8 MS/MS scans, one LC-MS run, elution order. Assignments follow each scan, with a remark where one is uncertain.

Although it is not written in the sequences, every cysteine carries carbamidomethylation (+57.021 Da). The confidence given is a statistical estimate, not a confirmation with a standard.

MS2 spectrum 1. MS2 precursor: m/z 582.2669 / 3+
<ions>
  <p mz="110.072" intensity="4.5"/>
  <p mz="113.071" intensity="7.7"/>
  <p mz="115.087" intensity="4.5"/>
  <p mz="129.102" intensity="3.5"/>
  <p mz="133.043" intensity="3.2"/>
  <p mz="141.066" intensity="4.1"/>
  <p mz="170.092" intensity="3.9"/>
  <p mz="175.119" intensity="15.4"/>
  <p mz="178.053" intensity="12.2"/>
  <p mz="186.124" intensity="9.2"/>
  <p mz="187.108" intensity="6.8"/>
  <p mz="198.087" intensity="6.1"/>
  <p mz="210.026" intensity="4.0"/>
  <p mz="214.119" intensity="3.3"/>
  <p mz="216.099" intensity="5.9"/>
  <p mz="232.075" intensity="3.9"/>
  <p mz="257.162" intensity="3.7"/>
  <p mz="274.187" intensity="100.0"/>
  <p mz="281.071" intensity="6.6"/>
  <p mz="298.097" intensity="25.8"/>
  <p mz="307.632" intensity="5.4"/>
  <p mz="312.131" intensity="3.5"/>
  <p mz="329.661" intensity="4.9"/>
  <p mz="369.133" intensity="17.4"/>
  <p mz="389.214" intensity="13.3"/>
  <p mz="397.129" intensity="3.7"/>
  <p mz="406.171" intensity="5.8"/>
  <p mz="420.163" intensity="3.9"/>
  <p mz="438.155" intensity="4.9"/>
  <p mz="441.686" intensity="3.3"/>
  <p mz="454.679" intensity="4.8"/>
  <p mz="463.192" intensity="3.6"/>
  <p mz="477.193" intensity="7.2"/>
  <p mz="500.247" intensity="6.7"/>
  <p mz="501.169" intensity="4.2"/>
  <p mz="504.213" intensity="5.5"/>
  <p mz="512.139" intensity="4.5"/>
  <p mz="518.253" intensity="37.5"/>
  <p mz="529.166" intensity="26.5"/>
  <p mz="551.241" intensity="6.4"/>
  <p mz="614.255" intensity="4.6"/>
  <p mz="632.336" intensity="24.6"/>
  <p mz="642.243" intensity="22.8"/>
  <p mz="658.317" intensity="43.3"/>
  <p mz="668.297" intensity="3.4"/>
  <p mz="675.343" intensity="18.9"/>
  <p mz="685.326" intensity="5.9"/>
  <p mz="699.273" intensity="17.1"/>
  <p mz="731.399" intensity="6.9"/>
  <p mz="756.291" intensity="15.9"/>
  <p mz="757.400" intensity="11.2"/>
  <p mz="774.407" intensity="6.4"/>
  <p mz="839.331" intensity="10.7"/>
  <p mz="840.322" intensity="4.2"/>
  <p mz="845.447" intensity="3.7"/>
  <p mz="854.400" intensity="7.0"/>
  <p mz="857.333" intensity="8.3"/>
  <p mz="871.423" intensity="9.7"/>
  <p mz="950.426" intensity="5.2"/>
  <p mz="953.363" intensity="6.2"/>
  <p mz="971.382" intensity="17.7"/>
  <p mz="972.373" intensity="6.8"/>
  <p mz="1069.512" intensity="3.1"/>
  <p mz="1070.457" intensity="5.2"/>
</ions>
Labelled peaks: 175.119 y1 +R, 274.187 y2 +V, 389.214 y3 +D, 518.253 y4 +E, 298.097 b2 +CH, 369.133 b3 +A, 529.166 b4 +C, 642.243 b5 +I, 699.273 b6 +G, 756.291 b7 +G, 857.333 b8 +T, 972.373 b9 +N(deam), 257.162 y2-NH3, 500.247 y4-H2O, 871.423 y7-NH3, 839.331 b8-H2O, 420.163 b8-H2O 2+, 133.043 a1, 501.169 a4, 614.255 a5, 198.087 GGT-H2O internal, 216.099 GGT internal, 232.075 AC internal, 110.072 immonium H
Best candidate: CHACIGGTN(deam)VREDVR
Match confidence: highly likely, 90%
Calculated monoisotopic mass: 1743.7781 Da
Matched intensity: 55%

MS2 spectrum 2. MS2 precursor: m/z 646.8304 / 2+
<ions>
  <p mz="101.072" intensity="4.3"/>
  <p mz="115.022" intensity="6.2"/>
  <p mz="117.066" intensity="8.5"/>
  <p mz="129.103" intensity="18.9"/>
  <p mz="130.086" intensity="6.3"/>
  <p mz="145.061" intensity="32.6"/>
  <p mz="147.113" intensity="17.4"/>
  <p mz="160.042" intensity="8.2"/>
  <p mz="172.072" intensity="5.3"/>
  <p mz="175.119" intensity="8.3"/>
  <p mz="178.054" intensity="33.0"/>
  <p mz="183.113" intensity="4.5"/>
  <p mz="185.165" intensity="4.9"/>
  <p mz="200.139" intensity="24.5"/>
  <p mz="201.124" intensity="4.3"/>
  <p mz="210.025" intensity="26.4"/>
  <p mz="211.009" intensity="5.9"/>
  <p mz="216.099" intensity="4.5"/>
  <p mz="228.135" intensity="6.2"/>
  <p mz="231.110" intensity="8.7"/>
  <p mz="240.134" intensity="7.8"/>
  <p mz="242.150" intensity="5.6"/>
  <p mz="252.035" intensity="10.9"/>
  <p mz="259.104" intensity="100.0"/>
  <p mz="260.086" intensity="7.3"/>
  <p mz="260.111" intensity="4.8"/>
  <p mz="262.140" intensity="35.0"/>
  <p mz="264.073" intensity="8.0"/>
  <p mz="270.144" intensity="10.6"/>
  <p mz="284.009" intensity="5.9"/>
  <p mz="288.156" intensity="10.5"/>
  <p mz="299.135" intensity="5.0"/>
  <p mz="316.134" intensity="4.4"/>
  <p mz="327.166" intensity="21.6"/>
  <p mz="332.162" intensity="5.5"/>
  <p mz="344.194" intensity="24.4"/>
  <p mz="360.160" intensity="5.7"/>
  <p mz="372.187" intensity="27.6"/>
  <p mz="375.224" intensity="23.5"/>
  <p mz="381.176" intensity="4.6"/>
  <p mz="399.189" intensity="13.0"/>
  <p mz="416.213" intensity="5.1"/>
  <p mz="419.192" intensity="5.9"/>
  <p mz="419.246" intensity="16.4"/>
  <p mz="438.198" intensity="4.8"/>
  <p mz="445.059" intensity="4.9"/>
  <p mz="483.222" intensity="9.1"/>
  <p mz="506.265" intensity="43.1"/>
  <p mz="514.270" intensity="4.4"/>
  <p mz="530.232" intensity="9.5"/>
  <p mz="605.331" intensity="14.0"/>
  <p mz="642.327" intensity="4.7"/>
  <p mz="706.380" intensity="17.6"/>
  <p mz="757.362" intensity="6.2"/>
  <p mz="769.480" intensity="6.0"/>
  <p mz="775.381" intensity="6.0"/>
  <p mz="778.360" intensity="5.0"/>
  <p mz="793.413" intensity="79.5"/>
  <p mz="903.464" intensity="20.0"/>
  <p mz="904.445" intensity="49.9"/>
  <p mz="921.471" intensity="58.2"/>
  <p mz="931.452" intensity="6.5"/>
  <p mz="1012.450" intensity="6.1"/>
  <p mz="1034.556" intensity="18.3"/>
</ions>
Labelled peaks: 147.113 y1 +K, 262.140 y2 +D, 375.224 y3 +L, 506.265 y4 +M, 605.331 y5 +V, 706.380 y6 +T, 793.413 y7 +S, 921.471 y8 +Q, 1034.556 y9 +I, 145.061 b2 +SG, 259.104 b3 +N, 372.187 b4 +I, 129.103 y1-H2O, 130.086 y1-NH3, 903.464 y8-H2O, 904.445 y8-NH3, 483.222 b5-NH3, 117.066 a2, 231.110 a3, 344.194 a4, 172.072 GN internal, 183.113 TV-H2O internal, 200.139 NI-CO internal, 201.124 TV internal, 216.099 QS internal, 228.135 NI internal, 242.150 IQ internal, 270.144 STV-H2O internal, 288.156 STV internal, 332.162 TVM internal, 360.160 MLD internal, 416.213 QSTV internal, 101.072 immonium Q
Best candidate: SGNIQSTVMLDK
Match confidence: almost certain, 99%
Calculated monoisotopic mass: 1291.6442 Da
Matched intensity: 72%
Termini: one end was not made by the enzyme

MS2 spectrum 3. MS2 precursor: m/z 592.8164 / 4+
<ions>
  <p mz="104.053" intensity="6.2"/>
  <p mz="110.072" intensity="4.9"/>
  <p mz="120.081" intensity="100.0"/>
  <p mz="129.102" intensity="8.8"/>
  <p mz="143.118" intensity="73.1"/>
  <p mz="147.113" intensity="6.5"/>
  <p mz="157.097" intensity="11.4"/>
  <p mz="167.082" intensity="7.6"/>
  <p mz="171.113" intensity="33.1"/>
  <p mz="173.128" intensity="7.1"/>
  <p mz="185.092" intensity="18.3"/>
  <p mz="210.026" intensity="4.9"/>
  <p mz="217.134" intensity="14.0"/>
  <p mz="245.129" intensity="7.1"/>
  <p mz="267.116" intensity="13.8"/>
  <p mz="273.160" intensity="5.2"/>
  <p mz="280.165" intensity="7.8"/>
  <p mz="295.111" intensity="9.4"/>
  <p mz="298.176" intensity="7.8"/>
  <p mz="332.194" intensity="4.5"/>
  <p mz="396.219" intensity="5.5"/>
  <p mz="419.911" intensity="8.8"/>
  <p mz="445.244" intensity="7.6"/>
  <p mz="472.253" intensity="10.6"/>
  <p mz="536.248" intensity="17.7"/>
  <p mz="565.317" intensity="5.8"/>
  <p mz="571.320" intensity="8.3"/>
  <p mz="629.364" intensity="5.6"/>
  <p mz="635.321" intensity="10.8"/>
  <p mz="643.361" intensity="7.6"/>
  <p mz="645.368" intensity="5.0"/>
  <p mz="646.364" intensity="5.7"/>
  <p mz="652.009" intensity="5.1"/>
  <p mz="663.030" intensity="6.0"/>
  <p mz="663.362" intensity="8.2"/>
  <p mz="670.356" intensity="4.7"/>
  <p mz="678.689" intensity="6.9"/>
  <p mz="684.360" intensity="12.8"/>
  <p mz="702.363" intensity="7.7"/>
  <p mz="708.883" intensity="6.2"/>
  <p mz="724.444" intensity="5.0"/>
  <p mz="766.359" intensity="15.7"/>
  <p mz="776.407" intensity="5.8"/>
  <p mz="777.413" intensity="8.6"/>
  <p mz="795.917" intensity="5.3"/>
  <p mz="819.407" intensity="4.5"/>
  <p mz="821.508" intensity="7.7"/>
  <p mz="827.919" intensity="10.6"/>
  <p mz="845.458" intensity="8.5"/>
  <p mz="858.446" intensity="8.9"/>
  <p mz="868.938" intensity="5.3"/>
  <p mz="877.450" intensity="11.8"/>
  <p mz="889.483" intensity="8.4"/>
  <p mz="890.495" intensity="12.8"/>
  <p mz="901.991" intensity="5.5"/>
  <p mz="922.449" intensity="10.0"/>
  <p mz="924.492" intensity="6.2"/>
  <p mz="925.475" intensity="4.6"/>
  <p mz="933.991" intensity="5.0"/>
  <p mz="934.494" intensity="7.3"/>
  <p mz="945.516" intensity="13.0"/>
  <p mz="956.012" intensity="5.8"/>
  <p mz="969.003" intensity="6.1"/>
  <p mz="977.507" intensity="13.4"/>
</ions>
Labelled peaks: 147.113 y1 +K, 332.194 y3 +GQ, 536.248 y5 +GM(ox), 635.321 y6 +V, 766.359 y7 +M, 922.449 y9 +GV, 827.919 y15 2+, 877.450 y16 2+ +V, 933.991 y17 2+ +I, 977.507 y18 2+ +S, 652.009 y18 3+, 684.360 y19 3+ +P, 171.113 b2 +AV, 945.516 b18 2+, 129.102 y1-H2O, 472.253 y5-CH4SO, 571.320 y6-CH4SO, 702.363 y7-CH4SO, 858.446 y9-CH4SO, 795.917 y15-CH4SO 2+, 819.407 y15-NH3 2+, 845.458 y16-CH4SO 2+, 868.938 y16-NH3 2+, 901.991 y17-CH4SO 2+, 925.475 y17-NH3 2+, 969.003 y18-NH3 2+, 143.118 a2, 157.097 VG internal, 167.082 PS-H2O internal, 185.092 PS internal, 217.134 FP-CO internal, 245.129 FP internal, 280.165 PSI-H2O internal, 298.176 PSI internal, 445.244 FPSI internal, 104.053 immonium M, 110.072 immonium H, 120.081 immonium F, 934.494 y17 2+ 13C
Best candidate: AVFPSIVGR(cit)PRHQGVMVGM(ox)GQK
Match confidence: about even, 45%
Not ruled out: AVFPSIVGRPR(cit)HQGVMVGM(ox)GQK (less likely, 35%); AVFPSIVGRPRHQ(deam)GVMVGM(ox)GQK (less likely, 5%); something unlisted (less likely, 15%)
The site of the modification is ambiguous.

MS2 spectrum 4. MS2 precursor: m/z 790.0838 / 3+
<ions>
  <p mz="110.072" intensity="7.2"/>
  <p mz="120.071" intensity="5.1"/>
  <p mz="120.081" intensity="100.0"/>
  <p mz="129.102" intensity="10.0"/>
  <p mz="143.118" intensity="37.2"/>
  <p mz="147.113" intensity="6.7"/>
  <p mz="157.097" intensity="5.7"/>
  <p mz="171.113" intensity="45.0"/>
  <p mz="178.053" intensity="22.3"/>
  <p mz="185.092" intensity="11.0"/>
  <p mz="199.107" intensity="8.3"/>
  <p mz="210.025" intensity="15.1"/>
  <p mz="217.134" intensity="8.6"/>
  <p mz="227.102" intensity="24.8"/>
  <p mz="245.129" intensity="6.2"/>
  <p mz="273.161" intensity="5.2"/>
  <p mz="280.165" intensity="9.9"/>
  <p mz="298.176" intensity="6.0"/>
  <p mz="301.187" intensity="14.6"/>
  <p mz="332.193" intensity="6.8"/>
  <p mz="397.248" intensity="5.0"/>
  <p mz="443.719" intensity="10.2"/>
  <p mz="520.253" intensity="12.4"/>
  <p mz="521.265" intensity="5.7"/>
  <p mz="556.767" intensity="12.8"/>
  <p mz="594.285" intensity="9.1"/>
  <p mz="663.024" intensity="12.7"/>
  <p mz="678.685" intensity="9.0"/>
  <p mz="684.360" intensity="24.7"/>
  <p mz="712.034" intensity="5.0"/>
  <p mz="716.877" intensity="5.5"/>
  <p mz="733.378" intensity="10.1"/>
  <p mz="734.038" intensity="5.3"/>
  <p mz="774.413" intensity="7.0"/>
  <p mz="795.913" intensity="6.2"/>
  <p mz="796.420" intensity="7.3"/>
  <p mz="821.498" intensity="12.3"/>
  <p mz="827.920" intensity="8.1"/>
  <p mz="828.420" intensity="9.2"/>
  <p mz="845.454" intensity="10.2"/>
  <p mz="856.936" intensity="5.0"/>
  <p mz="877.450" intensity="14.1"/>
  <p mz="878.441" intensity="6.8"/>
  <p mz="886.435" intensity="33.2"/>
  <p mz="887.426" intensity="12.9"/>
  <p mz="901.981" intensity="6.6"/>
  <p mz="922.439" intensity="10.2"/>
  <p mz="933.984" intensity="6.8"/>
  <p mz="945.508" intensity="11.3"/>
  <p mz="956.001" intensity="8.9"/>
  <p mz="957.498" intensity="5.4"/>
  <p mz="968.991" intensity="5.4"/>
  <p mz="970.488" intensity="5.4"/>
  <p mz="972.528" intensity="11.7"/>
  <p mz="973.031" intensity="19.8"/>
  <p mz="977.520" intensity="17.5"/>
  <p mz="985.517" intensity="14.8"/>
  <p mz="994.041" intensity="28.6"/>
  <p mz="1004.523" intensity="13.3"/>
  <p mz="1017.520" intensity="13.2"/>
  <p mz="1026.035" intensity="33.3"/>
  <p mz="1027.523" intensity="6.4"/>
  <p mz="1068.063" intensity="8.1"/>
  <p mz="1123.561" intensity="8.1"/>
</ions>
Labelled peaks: 147.113 y1 +K, 332.193 y3 +GQ, 520.253 y5 +GM, 922.439 y9, 594.285 y11 2+ +HQ, 827.920 y15 2+, 877.450 y16 2+ +V, 933.984 y17 2+ +I, 977.520 y18 2+ +S, 1026.035 y19 2+ +P, 684.360 y19 3+, 733.378 y20 3+ +F, 171.113 b2 +AV, 129.102 y1-H2O, 1123.561 y11-CH4SO, 795.913 y15-CH4SO 2+, 845.454 y16-CH4SO 2+, 945.508 y18-CH4SO 2+, 968.991 y18-NH3 2+, 994.041 y19-CH4SO 2+, 1017.520 y19-NH3 2+, 143.118 a2, 280.165 PSI-H2O internal, 298.176 PSI internal, 110.072 immonium H, 120.081 immonium F, 796.420 y15-CH4SO 2+ 13C, 828.420 y15 2+ 13C
Best candidate: AVFPSIVGR(cit)PRHQGVM(ox)VGMGQK
Match confidence: about even, 50%
Not ruled out: AVFPSIVGRPR(cit)HQGVM(ox)VGMGQK (less likely, 20%); AVFPSIVGRPRHQ(deam)GVM(ox)VGMGQK (less likely, 10%); something unlisted (less likely, 20%)
The site of the modification is ambiguous.

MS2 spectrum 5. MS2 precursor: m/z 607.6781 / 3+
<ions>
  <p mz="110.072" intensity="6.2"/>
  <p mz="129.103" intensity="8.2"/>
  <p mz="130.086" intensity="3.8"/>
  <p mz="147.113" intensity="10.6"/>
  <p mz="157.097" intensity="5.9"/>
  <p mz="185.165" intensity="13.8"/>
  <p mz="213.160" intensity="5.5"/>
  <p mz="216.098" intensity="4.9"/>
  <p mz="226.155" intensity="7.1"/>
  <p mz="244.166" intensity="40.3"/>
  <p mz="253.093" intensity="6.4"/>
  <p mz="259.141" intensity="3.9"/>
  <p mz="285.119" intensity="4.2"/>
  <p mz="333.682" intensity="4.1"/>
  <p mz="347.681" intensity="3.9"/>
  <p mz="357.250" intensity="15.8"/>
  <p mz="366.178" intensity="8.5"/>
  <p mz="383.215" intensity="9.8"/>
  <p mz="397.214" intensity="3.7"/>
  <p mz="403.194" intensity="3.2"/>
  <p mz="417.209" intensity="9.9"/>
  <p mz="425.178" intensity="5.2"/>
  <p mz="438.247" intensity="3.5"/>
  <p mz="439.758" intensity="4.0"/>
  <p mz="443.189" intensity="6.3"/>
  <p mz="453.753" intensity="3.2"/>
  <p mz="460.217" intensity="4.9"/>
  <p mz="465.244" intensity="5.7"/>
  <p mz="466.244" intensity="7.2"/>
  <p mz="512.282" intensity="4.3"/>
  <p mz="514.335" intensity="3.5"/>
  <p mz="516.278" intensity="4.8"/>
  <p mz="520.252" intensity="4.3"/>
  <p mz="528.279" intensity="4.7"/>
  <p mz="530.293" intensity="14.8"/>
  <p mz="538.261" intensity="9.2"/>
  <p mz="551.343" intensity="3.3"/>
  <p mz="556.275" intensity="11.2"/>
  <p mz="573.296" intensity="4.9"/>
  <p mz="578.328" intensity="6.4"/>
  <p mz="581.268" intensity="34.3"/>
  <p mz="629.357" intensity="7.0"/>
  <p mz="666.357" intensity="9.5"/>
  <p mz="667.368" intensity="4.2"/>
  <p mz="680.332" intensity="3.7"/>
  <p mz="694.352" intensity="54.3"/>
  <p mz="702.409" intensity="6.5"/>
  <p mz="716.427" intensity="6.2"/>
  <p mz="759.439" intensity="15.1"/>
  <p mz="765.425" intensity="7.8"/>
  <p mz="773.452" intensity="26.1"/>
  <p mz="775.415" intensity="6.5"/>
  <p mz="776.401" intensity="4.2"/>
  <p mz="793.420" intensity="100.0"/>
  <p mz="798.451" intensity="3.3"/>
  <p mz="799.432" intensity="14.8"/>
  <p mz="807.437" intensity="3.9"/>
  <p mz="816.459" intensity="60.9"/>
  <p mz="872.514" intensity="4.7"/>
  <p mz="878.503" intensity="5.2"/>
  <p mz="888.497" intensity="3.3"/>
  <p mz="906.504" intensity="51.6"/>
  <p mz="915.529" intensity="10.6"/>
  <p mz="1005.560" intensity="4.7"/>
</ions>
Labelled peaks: 147.113 y1 +K, 244.166 y2 +P, 357.250 y3 +I, 514.335 y4 +R(cit), 702.409 y6 +ST, 759.439 y7 +G, 816.459 y8 +G, 915.529 y9 +V, 216.098 b2 +SQ, 466.244 b4 +IH, 581.268 b5 +D, 694.352 b6 +I, 347.681 b6 2+, 793.420 b7 +V, 397.214 b7 2+, 906.504 b8 +L, 453.753 b8 2+, 129.103 y1-H2O, 130.086 y1-NH3, 226.155 y2-H2O, 798.451 y8-H2O, 799.432 y8-NH3, 775.415 b7-H2O, 776.401 b7-NH3, 888.497 b8-H2O, 438.247 a4, 666.357 a6, 765.425 a7, 157.097 VG internal, 185.165 IV-CO internal, 213.160 IV internal, 253.093 HD internal, 259.141 TR(cit) internal, 366.178 IHD internal, 403.194 GSTR(cit) internal, 465.244 HDIV internal, 110.072 immonium H
Best candidate: SQIHDIVLVGGSTR(cit)IPK
Match confidence: highly likely, 90%
Calculated monoisotopic mass: 1820.0156 Da
Matched intensity: 75%

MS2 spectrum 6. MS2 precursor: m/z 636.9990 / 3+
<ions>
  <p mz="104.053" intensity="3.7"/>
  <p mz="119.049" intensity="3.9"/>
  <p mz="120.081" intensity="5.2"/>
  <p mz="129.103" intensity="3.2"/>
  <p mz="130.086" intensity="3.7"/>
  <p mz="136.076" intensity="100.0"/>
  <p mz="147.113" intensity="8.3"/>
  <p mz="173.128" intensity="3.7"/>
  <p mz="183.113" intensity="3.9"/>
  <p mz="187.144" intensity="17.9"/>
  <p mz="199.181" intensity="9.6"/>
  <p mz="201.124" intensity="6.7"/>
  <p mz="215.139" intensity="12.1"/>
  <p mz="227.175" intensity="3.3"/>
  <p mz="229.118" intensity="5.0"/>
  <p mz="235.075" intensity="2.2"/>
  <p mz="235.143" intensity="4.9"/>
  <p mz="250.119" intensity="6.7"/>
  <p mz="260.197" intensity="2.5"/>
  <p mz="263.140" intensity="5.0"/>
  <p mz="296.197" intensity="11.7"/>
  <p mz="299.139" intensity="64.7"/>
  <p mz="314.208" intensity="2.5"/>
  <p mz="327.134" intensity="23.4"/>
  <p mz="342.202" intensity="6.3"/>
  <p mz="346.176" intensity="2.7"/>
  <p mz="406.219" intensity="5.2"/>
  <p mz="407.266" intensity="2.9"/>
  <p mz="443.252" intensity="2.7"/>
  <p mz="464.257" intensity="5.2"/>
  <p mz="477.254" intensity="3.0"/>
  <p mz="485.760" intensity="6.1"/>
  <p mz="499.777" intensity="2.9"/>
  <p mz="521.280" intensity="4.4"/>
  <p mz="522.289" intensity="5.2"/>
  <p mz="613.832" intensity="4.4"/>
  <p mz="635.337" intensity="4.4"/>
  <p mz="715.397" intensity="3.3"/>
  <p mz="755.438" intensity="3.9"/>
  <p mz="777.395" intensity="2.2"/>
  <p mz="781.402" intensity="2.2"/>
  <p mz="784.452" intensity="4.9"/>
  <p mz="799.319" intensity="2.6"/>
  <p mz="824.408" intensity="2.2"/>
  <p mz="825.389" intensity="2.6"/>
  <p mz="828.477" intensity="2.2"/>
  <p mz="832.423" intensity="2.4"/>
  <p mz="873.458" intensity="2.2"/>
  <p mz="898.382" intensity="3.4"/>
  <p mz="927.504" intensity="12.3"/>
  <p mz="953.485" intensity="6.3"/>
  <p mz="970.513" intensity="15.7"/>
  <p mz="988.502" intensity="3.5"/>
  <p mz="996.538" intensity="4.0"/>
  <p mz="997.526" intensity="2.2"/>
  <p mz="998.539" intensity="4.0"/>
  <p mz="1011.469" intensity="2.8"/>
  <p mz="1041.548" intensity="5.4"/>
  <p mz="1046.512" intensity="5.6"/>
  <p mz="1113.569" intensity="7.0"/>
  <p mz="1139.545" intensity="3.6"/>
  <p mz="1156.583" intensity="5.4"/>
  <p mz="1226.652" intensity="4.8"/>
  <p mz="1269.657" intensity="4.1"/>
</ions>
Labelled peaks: 147.113 y1 +K, 260.197 y2 +I, 407.266 y3 +F, 522.289 y4 +D, 873.458 y7 +GHR(cit), 970.513 y8 +P, 485.760 y8 2+, 1041.548 y9 +A, 521.280 y9 2+, 1156.583 y10 +D, 1269.657 y11 +I, 635.337 y11 2+, 327.134 b2 +YY, 129.103 y1-H2O, 130.086 y1-NH3, 953.485 y8-NH3, 1139.545 y10-NH3, 299.139 a2, 173.128 VT-CO internal, 183.113 VT-H2O internal, 187.144 TI-CO internal, 199.181 II-CO internal, 201.124 VT internal, 215.139 TI internal, 227.175 II internal, 229.118 ID internal, 235.143 YV-CO internal, 263.140 YV internal, 296.197 VTI-H2O internal, 314.208 VTI internal, 342.202 IID internal, 443.252 TIID internal, 120.081 immonium F, 136.076 immonium Y
Best candidate: YYVTIIDAPGHR(cit)DFIK
Match confidence: highly likely, 90%
Calculated monoisotopic mass: 1907.9781 Da
Matched intensity: 76%

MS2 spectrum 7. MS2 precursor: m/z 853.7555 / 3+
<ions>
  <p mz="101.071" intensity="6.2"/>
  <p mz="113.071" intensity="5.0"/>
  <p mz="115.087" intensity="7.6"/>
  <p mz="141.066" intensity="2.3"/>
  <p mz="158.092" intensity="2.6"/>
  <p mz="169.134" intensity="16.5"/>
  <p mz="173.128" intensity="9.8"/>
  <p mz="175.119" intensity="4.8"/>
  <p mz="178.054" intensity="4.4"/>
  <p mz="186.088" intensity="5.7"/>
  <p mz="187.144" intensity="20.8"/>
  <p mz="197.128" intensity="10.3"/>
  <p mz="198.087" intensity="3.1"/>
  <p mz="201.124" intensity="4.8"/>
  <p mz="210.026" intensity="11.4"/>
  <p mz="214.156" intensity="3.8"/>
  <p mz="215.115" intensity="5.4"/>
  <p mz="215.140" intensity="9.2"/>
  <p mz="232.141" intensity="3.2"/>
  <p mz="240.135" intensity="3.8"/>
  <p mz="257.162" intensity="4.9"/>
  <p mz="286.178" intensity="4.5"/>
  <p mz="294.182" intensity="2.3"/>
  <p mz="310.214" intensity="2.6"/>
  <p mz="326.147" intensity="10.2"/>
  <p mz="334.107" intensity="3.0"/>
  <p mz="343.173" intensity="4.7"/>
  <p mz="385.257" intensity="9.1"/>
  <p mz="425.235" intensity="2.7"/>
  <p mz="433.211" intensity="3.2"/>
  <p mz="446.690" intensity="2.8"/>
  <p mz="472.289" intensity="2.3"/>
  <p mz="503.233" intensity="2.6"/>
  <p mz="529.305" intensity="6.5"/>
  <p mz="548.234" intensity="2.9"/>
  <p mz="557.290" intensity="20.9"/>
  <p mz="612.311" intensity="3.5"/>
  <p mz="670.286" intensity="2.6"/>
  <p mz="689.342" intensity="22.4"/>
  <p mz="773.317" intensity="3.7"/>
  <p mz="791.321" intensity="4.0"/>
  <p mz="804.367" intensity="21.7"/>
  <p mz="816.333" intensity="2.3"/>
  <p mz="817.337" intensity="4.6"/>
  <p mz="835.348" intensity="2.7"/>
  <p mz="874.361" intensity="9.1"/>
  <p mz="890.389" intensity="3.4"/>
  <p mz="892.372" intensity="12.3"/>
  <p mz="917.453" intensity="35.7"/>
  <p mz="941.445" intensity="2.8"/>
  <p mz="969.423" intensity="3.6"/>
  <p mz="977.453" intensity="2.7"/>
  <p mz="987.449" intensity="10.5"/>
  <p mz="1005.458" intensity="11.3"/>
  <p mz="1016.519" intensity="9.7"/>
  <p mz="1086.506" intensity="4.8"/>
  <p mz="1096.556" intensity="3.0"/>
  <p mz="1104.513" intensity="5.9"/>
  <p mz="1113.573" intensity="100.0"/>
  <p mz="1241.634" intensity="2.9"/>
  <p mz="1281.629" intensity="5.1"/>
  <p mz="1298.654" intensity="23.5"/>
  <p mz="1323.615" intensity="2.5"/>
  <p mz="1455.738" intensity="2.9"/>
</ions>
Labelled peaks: 175.119 y1 +R, 385.257 y3 +PI, 472.289 y4 +S, 529.305 y5 +G, 689.342 y6 +C, 804.367 y7 +D, 917.453 y8 +L, 1016.519 y9 +V, 1113.573 y10 +P, 557.290 y10 2+, 1455.738 y13 +RGQ(deam), 215.140 b2 +TI, 286.178 b3 +A, 433.211 b4 +M(ox), 548.234 b5 +D, 835.348 b8 +GTE, 892.372 b9 +G, 1005.458 b10 +L, 1104.513 b11 +V, 158.092 y1-NH3, 1096.556 y10-NH3, 1281.629 y12-H2O, 197.128 b2-H2O, 817.337 b8-H2O, 874.361 b9-H2O, 987.449 b10-H2O, 1086.506 b11-H2O, 187.144 a2, 310.214 PVL internal, 334.107 AM(ox)D internal, 343.173 RGQ(deam) internal
Best candidate: TIAM(ox)DGTEGLVRGQ(deam)PVLDCGSPIR
Match confidence: about even, 60%
Not ruled out: TIAM(ox)DGTEGLVRGQPVLDCGSPIR as its M+1 isotope (less likely, 30%)
Deamidation and a 13C precursor both add about 1 Da.

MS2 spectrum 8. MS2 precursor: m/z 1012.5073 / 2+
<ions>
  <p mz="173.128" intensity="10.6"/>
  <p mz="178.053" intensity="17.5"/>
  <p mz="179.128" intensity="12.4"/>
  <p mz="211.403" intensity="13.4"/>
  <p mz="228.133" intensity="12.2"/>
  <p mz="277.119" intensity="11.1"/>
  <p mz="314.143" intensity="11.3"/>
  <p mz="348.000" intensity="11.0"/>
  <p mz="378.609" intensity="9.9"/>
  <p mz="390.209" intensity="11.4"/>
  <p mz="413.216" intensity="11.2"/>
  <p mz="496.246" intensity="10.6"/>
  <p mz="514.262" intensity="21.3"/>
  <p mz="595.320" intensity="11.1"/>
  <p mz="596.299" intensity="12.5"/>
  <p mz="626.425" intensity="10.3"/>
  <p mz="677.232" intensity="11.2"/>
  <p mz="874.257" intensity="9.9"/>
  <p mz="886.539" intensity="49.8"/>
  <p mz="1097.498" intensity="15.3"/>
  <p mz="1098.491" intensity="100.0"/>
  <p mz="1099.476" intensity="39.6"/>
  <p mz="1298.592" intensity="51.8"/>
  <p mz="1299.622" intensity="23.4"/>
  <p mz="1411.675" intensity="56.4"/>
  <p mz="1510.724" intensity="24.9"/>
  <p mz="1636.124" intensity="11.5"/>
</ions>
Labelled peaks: 390.209 y3 +SQR, 1098.491 y9, 1298.592 y11 +TV, 1411.675 y12 +I, 1510.724 y13 +V, 514.262 b5, 496.246 b5-H2O, 595.320 b6-H2O, 596.299 b6-NH3, 173.128 a2, 228.133 VQ internal, 314.143 QNA internal
Best candidate: TVQNAVITVPAYFN(deam)DSQR
Match confidence: more likely than not, 75%
Not ruled out: something unlisted (less likely, 25%)

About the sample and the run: The sample was digested using trypsin. Which instrument and fragmentation? Q Exactive and HCD.